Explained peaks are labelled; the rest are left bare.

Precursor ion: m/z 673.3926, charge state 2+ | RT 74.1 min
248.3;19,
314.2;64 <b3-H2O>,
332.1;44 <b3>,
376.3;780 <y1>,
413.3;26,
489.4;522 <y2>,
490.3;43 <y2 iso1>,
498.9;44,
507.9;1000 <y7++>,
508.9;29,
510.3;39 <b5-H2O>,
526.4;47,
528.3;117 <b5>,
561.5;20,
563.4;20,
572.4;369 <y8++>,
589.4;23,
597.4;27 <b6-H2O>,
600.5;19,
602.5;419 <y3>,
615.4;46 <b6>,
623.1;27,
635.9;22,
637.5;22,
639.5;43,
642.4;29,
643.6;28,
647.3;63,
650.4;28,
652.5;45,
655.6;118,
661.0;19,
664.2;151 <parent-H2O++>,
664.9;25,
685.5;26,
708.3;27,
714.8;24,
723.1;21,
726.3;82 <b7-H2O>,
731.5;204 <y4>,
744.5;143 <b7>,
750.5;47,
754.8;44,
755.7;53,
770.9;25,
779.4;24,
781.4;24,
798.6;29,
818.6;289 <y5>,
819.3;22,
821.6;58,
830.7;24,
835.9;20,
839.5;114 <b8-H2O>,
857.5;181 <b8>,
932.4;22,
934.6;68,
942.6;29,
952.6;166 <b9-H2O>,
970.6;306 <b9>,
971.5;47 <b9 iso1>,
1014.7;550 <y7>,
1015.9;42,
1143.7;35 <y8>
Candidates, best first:
1. TTEPVSELLK(tmt), very high, 99%
Formula: C57[13C]4H105N12[15N]O20
Calculated monoisotopic mass: 1344.7703 Da
Precursor error: +0.2 ppm
Share of listed intensity explained: 81%
Cleavages seen: 7 of 9
Neutral mass: 1344.771 Da
Order taken from the database: P4-V5

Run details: The sample analysed here came from Mus musculus. Recorded for this sample: strain: RAW 264.7; material: macrophage cells; extract: streptavidin enrichment of probe-crosslinked proteins. Enzymatic digestion was performed using trypsin. Fragmentation mode: CID. Fragment masses are of low resolution, good to about 0.5 m/z.